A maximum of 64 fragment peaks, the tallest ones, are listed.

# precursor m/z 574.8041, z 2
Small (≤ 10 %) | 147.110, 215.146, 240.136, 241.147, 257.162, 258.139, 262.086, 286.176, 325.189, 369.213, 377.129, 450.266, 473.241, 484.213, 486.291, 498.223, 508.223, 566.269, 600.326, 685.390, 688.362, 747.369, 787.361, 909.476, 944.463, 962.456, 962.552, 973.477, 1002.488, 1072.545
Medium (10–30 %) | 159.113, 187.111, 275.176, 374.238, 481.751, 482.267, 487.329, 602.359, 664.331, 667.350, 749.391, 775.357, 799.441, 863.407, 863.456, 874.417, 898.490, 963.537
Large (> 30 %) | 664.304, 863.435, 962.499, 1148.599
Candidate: SVVNM(ox)DLVQK, confident
Modifications: oxidation on M5; Formula: C48H85N13O17S; Calculated monoisotopic mass: 1147.5907 Da; Error: +2.6 ppm; Matched intensity: 59%; Protein: Annexin (D915_000997, A0A4E0S3V8)
What each peak is:
  159.113 a2
  187.111 b2
  257.162 y2-H2O
  262.086 internal NM(ox)
  275.176 y2
  286.176 b3
  374.238 y3
  473.241 y8-NH3++
  481.751 y8++
  487.329 y4
  602.359 y5
  685.390 y6-CH4SO
  747.369 a7
  749.391 y6
  775.357 b7
  863.435 y7
  874.417 b8
  962.499 y8
  1002.488 b9
  1148.599 prec

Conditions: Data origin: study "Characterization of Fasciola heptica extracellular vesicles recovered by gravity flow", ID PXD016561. This sample is of Fasciola hepatica origin. The study characterises the protein cargo of extracellular vesicles released in vitro by adult Fasciola hepatica and isolated by a gravity flow dialysis method, comparing it with vesicles from differential centrifugation, and tests their immunomodulatory effects on murine dendritic cells. The deposited data are a shotgun proteomics identification of the gravity-flow vesicles. Extracellular vesicles from 5 h adult worm excretory-secretory culture, concentrated by gravity flow dialysis (1000 kDa) and 0.2 µm filtered; in-solution trypsin digestion, C18 stage tip, nanoLC-ESI-MS/MS on Orbitrap Fusion, Mascot/Scaffold search. Conditions of this sample: material: extracellular vesicles from excretory-secretory products; time: adult stage, 5 h culture; extract: gravity flow dialysis isolation. Protein digestion was performed with trypsin.